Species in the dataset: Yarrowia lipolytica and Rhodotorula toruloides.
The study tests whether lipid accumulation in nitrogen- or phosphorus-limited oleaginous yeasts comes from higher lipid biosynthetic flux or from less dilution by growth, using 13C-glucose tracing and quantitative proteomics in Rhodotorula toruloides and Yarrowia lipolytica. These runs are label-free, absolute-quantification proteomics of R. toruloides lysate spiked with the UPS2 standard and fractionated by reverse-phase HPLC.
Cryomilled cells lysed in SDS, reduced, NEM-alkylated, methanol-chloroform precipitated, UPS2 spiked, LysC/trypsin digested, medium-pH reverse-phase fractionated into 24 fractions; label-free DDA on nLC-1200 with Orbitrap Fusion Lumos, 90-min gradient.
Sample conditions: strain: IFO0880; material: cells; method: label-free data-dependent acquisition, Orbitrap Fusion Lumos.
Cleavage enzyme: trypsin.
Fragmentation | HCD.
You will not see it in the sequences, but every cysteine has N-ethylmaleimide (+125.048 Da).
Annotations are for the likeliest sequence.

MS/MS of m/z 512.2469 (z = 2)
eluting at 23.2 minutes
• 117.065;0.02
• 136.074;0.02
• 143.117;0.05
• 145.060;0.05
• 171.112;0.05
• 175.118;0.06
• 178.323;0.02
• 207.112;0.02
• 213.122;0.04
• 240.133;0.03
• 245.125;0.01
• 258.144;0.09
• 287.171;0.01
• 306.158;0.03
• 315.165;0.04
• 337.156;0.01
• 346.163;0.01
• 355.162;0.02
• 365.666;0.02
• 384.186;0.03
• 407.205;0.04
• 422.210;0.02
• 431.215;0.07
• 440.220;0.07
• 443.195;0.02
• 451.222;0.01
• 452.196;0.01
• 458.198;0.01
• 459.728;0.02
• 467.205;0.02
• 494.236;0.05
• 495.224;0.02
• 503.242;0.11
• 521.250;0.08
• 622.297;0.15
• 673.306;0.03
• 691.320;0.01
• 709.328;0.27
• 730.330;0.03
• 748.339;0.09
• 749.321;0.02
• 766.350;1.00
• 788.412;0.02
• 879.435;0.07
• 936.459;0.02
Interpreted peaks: y1 +R = 175.118, y2 +M = 306.158, y3 +T = 407.205, y4 +N = 521.250, y5 +T = 622.297, y6 +S = 709.328, y6²⁺ = 355.162, y7 +G = 766.350, y8 +L = 879.435, y8²⁺ = 440.220, y9 +G = 936.459, b2 +SG = 145.060, b3 +L = 258.144, b4 +G = 315.165, b6 +ST = 503.242, y6-H2O = 691.320, y6-H2O²⁺ = 346.163, y7-H2O = 748.339, y7-NH3 = 749.321, y8-H2O²⁺ = 431.215, y9-H2O²⁺ = 459.728, b3-H2O = 240.133, b5-H2O = 384.186, a2 = 117.065, a4 = 287.171, int(GL-CO) = 143.117, int(GL) = 171.112
Assignment: SGLGSTNTMR (99%)
PTMs: none; Elemental formula: C39H70N14O16S; Calculated mass: 1022.4815 Da; Precursor mass error: -2.2 ppm; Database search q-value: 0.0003; Observed mass: 1022.479 Da; Order not fixed by the main ion series: none